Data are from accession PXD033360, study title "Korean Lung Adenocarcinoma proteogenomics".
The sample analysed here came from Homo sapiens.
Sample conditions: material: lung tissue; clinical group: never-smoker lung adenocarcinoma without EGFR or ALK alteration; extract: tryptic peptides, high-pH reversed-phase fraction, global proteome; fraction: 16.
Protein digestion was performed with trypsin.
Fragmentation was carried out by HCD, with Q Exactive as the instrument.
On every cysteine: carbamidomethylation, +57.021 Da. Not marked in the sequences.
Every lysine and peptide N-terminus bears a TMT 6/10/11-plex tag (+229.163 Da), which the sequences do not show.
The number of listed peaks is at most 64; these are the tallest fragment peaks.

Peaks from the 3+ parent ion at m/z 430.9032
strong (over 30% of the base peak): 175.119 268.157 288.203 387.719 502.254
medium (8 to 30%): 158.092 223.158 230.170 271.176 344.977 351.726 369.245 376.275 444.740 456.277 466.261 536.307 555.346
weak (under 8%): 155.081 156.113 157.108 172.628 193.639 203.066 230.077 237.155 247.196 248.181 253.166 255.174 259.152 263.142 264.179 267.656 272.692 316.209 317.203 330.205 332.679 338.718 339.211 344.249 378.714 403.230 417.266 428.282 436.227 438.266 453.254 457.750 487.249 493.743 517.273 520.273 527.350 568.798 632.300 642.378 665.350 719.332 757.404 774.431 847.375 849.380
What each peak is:
  175.119 y1
  288.203 y2
  403.230 y3
  517.273 y4
  632.300 y5
  719.332 y6
  193.639 b1^2
  237.155 b2^2
  330.205 b4^2
  774.431 b5
  387.719 b5^2
  444.740 b6^2
  502.254 b7^2
  157.108 y1-H2O
  158.092 y1-NH3
  271.176 y2-NH3
  456.277 b2-NH3
  555.346 b3-NH3
  642.378 b4-NH3
  757.404 b5-NH3
  378.714 b5-H2O^2
  436.227 b6-NH3^2
  493.743 b7-NH3^2
  203.066 SD internal
  230.077 DN internal
  230.170 whole tag
Suggested sequence: RSVSDNDIR
Confidence: 99%
Modified residues: only the fixed ones | Elemental formula: C49[13C]4H92N17[15N]O19 | Calculated monoisotopic mass: 1289.6891 Da | Share of listed intensity explained: 61% | Cleavages seen: 8 of 8 | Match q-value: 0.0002 | Protein: Transitional endoplasmic reticulum ATPase (VCP, P55072) | Protein positions: 745-753 | Measured neutral mass: 1289.688 Da